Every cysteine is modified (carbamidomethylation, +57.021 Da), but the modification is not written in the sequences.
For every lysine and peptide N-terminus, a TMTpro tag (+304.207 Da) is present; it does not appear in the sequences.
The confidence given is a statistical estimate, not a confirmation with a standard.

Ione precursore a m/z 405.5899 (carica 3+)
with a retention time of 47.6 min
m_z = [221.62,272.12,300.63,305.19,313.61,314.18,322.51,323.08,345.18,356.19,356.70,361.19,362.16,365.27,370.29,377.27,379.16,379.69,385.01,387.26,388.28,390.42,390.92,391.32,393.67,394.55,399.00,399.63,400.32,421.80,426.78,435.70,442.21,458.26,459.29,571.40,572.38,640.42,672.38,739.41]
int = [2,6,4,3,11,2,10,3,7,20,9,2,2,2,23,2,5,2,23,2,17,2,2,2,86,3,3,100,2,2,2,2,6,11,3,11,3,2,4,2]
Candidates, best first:
1. HTTLIVAR	99%
Elemental formula: C48[13C]7H96N14[15N]2O14
Theoretical neutral mass: 1213.7467 Da
Explained intensity: 51%
Bonds covered: 5 of 7
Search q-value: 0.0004
Source protein: Polyketide cyclase (KY5_6658, A0A291QJJ2)
Protein positions: 2-9
Species: Streptomyces formicae
Observed mass: 1213.748 Da
Peak annotations: b2(2+) 272.12; b3-18(2+) 313.61; b3(2+) 322.51; y3 345.18; b4-18(2+) 370.29; b4(2+) 379.16; precursor-18(3+) 399.63; b5(2+) 435.70; b1 442.21; y4 458.26; y4 iso1 459.29; y5 571.40; y5 iso1 572.38; y6 672.38; b4-18 739.41

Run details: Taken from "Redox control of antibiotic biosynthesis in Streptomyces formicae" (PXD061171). The sample originates from Streptomyces formicae. Digestion: trypsin. Spectra from Orbitrap Eclipse, fragmentation method CID. MS2 resolution: low (0.5 m/z tolerance).